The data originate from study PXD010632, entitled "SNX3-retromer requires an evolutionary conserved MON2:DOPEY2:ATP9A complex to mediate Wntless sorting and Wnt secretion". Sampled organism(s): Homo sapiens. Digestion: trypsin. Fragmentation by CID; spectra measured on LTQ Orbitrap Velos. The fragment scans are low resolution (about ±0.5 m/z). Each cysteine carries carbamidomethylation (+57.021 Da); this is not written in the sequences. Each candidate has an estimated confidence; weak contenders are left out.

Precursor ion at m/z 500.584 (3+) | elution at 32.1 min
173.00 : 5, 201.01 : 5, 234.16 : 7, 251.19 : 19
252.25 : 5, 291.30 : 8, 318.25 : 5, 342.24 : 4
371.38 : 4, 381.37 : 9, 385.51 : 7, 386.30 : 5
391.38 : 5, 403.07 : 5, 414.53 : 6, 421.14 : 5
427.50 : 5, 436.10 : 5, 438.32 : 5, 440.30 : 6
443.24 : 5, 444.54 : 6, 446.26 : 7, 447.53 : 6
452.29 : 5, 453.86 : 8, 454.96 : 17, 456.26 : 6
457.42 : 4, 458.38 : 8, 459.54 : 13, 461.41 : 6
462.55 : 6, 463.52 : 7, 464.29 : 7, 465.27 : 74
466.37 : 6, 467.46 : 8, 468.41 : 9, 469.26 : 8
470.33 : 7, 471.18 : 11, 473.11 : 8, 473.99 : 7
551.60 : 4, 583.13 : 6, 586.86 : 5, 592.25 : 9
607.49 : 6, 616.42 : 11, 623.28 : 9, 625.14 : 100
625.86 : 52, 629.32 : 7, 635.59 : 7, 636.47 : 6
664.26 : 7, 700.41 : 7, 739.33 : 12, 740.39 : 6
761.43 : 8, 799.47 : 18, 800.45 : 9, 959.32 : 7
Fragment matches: 291.30 -> y2 +K(+8.01)K(+8.01) | 761.43 -> y6 | 381.37 -> y6²⁺ | 454.96 -> y7²⁺ +F | 625.14 -> y10²⁺ +PED | 251.19 -> b2 +LH | 592.25 -> b5 +PED | 739.33 -> b6 +F | 616.42 -> y10-H2O²⁺ | 740.39 -> b6 isotope
Sequence: LHPEDFPEEDK(+8.01)K(+8.01) (moderate, 65%)
Neutral mass: 1498.730 Da